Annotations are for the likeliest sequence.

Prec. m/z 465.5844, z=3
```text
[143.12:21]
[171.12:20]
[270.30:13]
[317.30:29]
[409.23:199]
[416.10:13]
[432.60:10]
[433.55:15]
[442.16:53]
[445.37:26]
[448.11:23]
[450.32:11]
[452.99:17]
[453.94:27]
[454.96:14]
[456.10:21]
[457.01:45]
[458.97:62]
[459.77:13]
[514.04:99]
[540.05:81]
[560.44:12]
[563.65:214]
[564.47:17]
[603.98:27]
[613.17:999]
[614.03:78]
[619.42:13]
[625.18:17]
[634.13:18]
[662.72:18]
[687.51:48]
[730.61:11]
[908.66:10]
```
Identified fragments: 317.30 -> y3 +LGK, 445.37 -> y8++, 514.04 -> y9++ +H, 563.65 -> y10++ +V, 613.17 -> y11++ +V, 409.23 -> y11+++, 442.16 -> y12+++ +V, 540.05 -> b10++, 603.98 -> y11-H2O++, 143.12 -> a2
Match: AVVVHADRDDLGK
Certainty: 99%
Other possibilities: none in contention
PTMs: none; Chemical formula: C59H99N19O20; Bond coverage: 6 of 12; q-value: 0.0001; Source protein: Superoxide dismutase [Cu-Zn] (SELMODRAFT_271798, D8RT63); Location: 115-127; Precursor neutral mass: 1393.731 Da; Order not fixed by the main ion series: A6-D10, L11-K13

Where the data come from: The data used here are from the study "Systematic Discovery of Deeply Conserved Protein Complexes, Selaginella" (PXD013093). The origin of the sample is Selaginella moellendorffii. The sample: run type: fraction series; material: green tissue; extract: native protein extract, size exclusion chromatography; fraction: SEC fraction 26. The peptides come from proteins digested with trypsin. Instrument: Orbitrap Fusion Lumos. Fragment m/z values are accurate only to about 0.5.